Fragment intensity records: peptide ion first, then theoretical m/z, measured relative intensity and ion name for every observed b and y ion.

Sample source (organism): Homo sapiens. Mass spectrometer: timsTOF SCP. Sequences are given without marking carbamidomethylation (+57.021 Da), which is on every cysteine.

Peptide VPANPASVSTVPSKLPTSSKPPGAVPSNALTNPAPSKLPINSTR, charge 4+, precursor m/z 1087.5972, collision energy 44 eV
• 687.378 — 0.54 (y6),
• 928.557 — 0.73 (y8),
• 975.039 — 0.89 (b20++),
• 1023.565 — 0.71 (b21++),
• 1039.074 — 0.91 (y20++),
• 1200.156 — 1.00 (y24++),
• 1495.823 — 0.22 (y14)

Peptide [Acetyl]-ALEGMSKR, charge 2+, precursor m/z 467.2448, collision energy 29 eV
• 227.139 — 0.17 (b2),
• 303.214 — 0.19 (y2),
• 356.182 — 0.26 (b3),
• 390.246 — 0.33 (y3),
• 413.203 — 0.25 (b4),
• 521.286 — 0.19 (y4),
• 578.308 — 1.00 (y5),
• 707.350 — 0.66 (y6),
• 820.435 — 0.18 (y7)

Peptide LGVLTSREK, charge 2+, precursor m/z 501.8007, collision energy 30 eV
• 270.181 — 0.65 (b3),
• 484.313 — 0.20 (b5),
• 519.289 — 0.31 (y4),
• 620.336 — 0.80 (y5),
• 727.446 — 0.16 (b7),
• 733.420 — 1.00 (y6),
• 832.489 — 0.33 (y7),
• 856.489 — 0.28 (b8),
• 889.510 — 0.29 (y8)

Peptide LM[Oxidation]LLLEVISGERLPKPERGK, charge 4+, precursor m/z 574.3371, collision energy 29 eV
• 261.127 — 0.74 (b2),
• 293.669 — 0.87 (y5++),
• 360.235 — 0.60 (y3),
• 374.211 — 0.48 (b3),
• 487.295 — 0.08 (b4),
• 586.331 — 0.49 (y5),
• 677.383 — 0.73 (y12++),
• 714.426 — 0.41 (y6),
• 729.422 — 0.53 (b6),
• 733.926 — 1.00 (y13++),
• 783.460 — 0.67 (y14++),
• 828.490 — 0.44 (b7),
• 847.981 — 0.46 (y15++),
• 904.523 — 0.33 (y16++),
• 961.065 — 0.58 (y17++)

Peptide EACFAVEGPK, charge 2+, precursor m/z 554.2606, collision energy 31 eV
• 244.166 — 0.05 (y2),
• 301.187 — 0.32 (y3),
• 361.118 — 0.09 (b3),
• 430.230 — 0.47 (y4),
• 508.186 — 0.07 (b4),
• 529.298 — 0.35 (y5),
• 600.335 — 1.00 (y6),
• 747.404 — 0.50 (y7),
• 807.334 — 0.03 (b7),
• 907.434 — 0.38 (y8),
• 978.471 — 0.10 (y9)

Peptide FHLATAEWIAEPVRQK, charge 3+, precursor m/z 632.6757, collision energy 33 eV
• 285.135 — 0.23 (b2),
• 314.200 — 0.37 (y5++),
• 378.722 — 0.26 (y6++),
• 398.219 — 0.33 (b3),
• 414.240 — 0.35 (y7++),
• 431.272 — 0.25 (y3),
• 469.256 — 0.35 (b4),
• 470.782 — 0.36 (y8++),
• 478.735 — 0.40 (b8++),
• 530.341 — 0.34 (y4),
• 535.277 — 0.35 (b9++),
• 570.303 — 0.38 (b5),
• 627.394 — 1.00 (y5),
• 628.343 — 0.31 (y10++),
• 635.317 — 0.17 (b11++),
• 641.341 — 0.36 (b6),
• 663.862 — 0.45 (y11++),
• 714.386 — 0.31 (y12++),
• 749.904 — 0.28 (y13++),
• 756.436 — 0.26 (y6),
• 770.383 — 0.31 (b7),
• 806.446 — 0.26 (y14++),
• 811.428 — 0.29 (b14++),
• 827.473 — 0.72 (y7),
• 874.976 — 0.26 (y15++),
• 940.557 — 0.26 (y8),
• 956.462 — 0.30 (b8),
• 1069.547 — 0.28 (b9),
• 1126.637 — 0.15 (y9),
• 1140.584 — 0.22 (b10)

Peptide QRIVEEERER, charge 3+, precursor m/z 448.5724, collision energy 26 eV
• 295.156 — 0.83 (y4++),
• 359.678 — 0.57 (y5++),
• 398.251 — 0.70 (b3),
• 424.199 — 0.84 (y6++),
• 473.733 — 1.00 (y7++),
• 530.275 — 0.68 (y8++),
• 626.362 — 0.72 (b5),
• 755.405 — 0.38 (b6)

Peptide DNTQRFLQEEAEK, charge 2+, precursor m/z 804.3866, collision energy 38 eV
• 276.155 — 1.00 (y2),
• 347.193 — 0.64 (y3),
• 476.235 — 0.57 (y4),
• 605.278 — 0.76 (y5),
• 615.284 — 0.79 (b5),
• 733.336 — 0.72 (y6),
• 762.353 — 0.72 (b6),
• 875.437 — 0.82 (b7),
• 993.489 — 0.89 (y8),
• 1003.496 — 0.66 (b8),
• 1132.538 — 0.50 (b9),
• 1261.581 — 0.53 (b10)

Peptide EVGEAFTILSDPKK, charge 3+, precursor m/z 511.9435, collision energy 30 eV
• 275.208 — 0.56 (y2),
• 286.140 — 1.00 (b3),
• 372.261 — 0.55 (y3),
• 487.287 — 0.51 (y4),
• 574.320 — 0.55 (y5),
• 687.404 — 0.86 (y6),
• 800.488 — 0.43 (y7),
• 901.535 — 0.51 (y8),
• 1048.604 — 0.51 (y9)

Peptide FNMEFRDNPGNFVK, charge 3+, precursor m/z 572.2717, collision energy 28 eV
• 262.119 — 0.70 (b2),
• 331.187 — 0.78 (y6++),
• 393.250 — 0.45 (y3),
• 445.722 — 0.65 (y8++),
• 507.293 — 0.45 (y4),
• 522.202 — 0.72 (b4),
• 523.773 — 1.00 (y9++),
• 597.307 — 0.50 (y10++),
• 661.367 — 0.30 (y6),
• 661.828 — 0.63 (y11++),
• 727.348 — 0.76 (y12++),
• 784.370 — 0.59 (y13++),
• 784.851 — 0.91 (b13++)

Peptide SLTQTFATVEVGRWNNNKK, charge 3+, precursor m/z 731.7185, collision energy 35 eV
• 275.208 — 0.40 (y2),
• 302.171 — 0.57 (b3),
• 389.251 — 0.37 (y3),
• 402.212 — 0.63 (y6++),
• 430.230 — 0.39 (b4),
• 503.294 — 0.40 (y4),
• 531.277 — 0.40 (b5),
• 558.307 — 0.43 (y9++),
• 617.337 — 0.34 (y5),
• 622.828 — 0.38 (y10++),
• 672.363 — 0.33 (y11++),
• 722.886 — 0.67 (y12++),
• 758.405 — 0.18 (y13++),
• 831.939 — 1.00 (y14++),
• 882.463 — 0.72 (y15++),
• 946.492 — 0.47 (y16++),
• 997.016 — 0.31 (y17++),
• 1115.607 — 0.47 (y9)

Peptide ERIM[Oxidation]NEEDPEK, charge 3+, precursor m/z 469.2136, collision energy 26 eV
• 286.151 — 0.68 (b2),
• 373.208 — 1.00 (y3),
• 399.235 — 0.56 (b3),
• 488.235 — 0.50 (y4),
• 546.270 — 0.55 (b4),
• 617.278 — 0.97 (y5),
• 660.313 — 0.97 (b5),
• 746.320 — 0.32 (y6),
• 860.363 — 0.81 (y7)

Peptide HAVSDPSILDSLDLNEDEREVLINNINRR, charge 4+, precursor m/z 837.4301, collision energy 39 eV
• 308.172 — 1.00 (b3),
• 395.204 — 0.29 (b4),
• 445.263 — 0.23 (y3),
• 510.231 — 0.27 (b5),
• 607.283 — 0.28 (b6),
• 694.315 — 0.05 (b7),
• 807.400 — 0.12 (b8),
• 1122.543 — 0.35 (b11),
• 1156.601 — 0.13 (y19++)